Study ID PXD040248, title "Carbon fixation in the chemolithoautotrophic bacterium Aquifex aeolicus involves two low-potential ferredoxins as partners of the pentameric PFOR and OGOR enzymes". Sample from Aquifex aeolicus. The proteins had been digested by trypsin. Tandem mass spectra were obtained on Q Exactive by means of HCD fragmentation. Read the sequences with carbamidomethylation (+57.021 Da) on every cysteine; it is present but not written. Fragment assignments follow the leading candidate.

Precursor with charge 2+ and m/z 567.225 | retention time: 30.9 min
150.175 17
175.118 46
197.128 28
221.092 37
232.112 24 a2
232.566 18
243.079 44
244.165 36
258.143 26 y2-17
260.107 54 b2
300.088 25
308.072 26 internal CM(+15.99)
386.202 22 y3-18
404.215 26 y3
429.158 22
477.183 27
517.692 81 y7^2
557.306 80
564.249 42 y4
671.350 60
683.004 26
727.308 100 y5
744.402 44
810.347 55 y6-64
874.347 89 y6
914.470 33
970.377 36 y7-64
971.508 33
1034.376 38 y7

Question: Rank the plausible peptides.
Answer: VCM(+15.99)YCEQK
Confidence in the match: high, 99%